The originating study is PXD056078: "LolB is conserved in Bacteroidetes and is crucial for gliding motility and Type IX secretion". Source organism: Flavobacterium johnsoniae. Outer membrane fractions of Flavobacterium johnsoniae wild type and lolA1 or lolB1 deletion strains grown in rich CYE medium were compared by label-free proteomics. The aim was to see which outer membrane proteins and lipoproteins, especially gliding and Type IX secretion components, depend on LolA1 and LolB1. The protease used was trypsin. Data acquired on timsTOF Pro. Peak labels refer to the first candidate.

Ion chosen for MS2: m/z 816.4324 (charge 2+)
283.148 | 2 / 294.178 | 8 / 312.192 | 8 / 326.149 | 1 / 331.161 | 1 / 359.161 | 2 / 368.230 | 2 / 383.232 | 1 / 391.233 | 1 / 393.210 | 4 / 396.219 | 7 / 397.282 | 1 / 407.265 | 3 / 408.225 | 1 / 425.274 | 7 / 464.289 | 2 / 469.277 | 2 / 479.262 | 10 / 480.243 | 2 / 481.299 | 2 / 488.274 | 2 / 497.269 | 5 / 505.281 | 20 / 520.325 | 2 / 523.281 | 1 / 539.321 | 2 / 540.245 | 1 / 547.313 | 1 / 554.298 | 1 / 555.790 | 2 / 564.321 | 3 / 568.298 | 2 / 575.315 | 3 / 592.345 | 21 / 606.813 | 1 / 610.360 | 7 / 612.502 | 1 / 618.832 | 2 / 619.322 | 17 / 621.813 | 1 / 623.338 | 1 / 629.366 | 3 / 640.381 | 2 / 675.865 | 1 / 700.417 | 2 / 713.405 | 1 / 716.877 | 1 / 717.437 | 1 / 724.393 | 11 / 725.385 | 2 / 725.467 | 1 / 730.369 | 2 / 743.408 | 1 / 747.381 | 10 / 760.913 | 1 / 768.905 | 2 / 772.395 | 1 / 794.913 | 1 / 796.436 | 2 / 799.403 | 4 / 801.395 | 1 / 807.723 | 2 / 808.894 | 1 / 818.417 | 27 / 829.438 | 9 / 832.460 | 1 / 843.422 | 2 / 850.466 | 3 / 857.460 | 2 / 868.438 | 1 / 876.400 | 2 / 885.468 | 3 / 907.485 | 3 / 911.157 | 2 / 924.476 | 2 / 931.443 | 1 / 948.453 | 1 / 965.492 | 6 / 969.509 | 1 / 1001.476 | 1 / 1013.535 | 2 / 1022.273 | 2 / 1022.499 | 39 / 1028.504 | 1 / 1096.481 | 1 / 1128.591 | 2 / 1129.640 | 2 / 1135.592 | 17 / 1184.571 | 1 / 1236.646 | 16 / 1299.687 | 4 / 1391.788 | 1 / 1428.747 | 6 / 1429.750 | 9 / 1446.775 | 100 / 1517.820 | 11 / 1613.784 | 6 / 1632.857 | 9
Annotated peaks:
m/z 294.178: y2
m/z 312.192: int(PLT)
m/z 326.149: int(NPN)
m/z 368.230: a4
m/z 383.232: int(APLT)
m/z 396.219: b4
m/z 408.225: y3
m/z 425.274: int(PLTI)
m/z 469.277: a5
m/z 479.262: b5-18
m/z 480.243: b5-17
m/z 497.269: b5
m/z 505.281: y4
m/z 568.298: y10(2+)
m/z 592.345: b6-18
m/z 610.360: b6
m/z 618.832: y11(2+)
m/z 619.322: y5
m/z 629.366: int(PLTIGF)
m/z 747.381: y6
m/z 796.436: b8-18
m/z 801.395: y7-17
m/z 818.417: y7
m/z 885.468: b9
m/z 948.453: y8-17
m/z 965.492: y8
m/z 1013.535: b10
m/z 1022.499: y9
m/z 1135.592: y10
m/z 1236.646: y11
m/z 1428.747: y13-18
m/z 1429.750: y13-17
m/z 1446.775: y13
m/z 1517.820: y14
Suggested sequence: NAPLTIGFAQNPNFK (confidence 99%)
Modified residues: none; Chemical formula: C75H114N20O21; Intensity explained: 73%; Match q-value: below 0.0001; Source protein: 2-succinyl-5-enolpyruvyl-6-hydroxy-3-cyclohexene-1-carboxylate synthase (menD, A5FG67)